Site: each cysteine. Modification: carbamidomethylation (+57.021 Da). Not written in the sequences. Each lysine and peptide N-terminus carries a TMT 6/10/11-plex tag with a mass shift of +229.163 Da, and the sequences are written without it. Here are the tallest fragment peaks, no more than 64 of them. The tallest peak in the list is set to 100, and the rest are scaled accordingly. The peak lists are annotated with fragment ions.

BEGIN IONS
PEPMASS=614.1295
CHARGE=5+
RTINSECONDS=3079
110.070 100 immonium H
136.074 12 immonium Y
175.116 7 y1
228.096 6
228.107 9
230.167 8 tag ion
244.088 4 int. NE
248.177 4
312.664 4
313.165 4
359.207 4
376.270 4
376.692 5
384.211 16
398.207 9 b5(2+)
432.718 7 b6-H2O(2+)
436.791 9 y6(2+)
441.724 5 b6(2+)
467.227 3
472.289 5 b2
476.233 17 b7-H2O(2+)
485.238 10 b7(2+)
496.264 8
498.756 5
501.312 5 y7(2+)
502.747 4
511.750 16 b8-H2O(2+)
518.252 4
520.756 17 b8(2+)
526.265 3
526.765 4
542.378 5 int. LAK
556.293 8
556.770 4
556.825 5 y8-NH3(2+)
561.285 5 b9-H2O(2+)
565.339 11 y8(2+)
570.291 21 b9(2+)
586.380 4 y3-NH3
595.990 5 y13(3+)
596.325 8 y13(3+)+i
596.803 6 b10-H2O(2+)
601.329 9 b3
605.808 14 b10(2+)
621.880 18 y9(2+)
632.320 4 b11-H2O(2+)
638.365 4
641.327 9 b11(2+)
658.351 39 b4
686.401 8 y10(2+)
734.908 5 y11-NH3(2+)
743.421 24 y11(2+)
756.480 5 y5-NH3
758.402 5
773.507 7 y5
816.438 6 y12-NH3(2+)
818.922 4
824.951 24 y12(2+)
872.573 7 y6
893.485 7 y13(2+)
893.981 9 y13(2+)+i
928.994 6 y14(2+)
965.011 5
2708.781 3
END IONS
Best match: LEEGHSSAVAAHYNELQEVGLAKR (90%)
PTMs: only the fixed ones
Monoisotopic mass: 3065.6300 Da
Explained intensity: 81%
Cleavages seen: 19 of 23
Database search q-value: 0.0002
Protein: mRNA cap guanine-N(7) methyltransferase (Rnmt, Q9D0L8)
Taxon: Mus musculus
Observed mass: 3065.611 Da

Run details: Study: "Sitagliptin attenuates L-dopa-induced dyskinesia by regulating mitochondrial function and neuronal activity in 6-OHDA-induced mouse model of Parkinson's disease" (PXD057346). Material from Mus musculus was analysed. The proteins had been digested by trypsin. Instrument used: Orbitrap Exploris 240. Fragmentation used: HCD.